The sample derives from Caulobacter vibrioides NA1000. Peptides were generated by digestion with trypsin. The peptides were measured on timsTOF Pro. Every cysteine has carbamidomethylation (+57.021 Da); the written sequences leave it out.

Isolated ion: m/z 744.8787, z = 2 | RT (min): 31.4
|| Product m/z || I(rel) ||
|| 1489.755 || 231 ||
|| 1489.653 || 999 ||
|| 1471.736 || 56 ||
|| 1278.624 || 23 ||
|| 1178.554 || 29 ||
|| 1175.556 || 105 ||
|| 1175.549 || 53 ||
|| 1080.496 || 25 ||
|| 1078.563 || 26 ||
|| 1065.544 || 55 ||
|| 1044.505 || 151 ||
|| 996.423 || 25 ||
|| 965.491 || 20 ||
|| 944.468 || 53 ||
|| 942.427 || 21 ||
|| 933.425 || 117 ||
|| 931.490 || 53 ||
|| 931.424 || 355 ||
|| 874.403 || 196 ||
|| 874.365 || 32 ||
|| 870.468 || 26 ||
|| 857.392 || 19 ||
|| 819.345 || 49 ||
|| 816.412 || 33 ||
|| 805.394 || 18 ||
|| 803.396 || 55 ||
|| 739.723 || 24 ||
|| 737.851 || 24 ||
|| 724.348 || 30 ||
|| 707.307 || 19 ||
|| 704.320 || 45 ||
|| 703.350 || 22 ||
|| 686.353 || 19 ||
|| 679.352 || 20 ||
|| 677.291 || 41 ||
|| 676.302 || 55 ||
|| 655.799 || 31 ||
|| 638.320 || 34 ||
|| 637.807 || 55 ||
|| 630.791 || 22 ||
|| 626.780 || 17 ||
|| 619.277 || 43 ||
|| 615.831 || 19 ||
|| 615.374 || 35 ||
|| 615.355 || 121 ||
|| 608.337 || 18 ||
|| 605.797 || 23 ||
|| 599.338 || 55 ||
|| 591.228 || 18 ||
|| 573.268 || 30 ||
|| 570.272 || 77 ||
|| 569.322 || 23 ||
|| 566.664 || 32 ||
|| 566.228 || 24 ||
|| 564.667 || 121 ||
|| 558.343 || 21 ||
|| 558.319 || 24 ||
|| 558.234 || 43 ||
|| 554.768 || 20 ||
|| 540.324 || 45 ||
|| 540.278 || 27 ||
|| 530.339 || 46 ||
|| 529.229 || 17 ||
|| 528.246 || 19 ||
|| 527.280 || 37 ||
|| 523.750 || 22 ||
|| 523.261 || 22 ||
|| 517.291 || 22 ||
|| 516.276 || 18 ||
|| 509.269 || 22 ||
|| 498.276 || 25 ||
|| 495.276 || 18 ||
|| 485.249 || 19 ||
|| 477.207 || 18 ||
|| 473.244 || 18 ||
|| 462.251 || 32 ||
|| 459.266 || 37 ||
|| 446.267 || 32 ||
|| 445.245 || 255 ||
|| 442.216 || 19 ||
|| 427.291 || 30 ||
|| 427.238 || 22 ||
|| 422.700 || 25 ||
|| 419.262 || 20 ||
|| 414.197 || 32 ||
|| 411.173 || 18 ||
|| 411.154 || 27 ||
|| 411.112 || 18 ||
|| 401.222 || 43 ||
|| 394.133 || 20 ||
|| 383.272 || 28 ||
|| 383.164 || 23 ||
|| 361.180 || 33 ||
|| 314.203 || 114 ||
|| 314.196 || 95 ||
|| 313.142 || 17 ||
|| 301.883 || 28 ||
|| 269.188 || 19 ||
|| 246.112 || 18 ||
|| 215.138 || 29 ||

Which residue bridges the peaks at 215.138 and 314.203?
Observed 99.065, residue mass 99.068, matched to valine (V).

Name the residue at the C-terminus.
R = arginine.

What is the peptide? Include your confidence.
TLVMLGPTGGQGSDR
Reliability: high

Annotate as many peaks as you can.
[(215.138, "b(2)"), (314.203, "b(3)"), (401.222, "int VMLG"), (427.238, "b(4)-18"), (445.245, "b(4)"), (530.339, "a(5)"), (540.324, "b(5)-18"), (558.343, "b(5)"), (615.355, "b(6)"), (619.277, "y(6)"), (637.807, "y(13)(2+)"), (676.302, "y(7)"), (870.468, "b(9)"), (874.403, "y(9)"), (931.424, "y(10)"), (1044.505, "y(11)"), (1175.549, "y(12)")]

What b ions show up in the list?
b2, b3, b4, b5, b6 and b9.

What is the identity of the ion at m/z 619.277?
The ion at m/z 619.277 is y(6), corresponding to the last 6 residues (GQGSDR), charge 1+.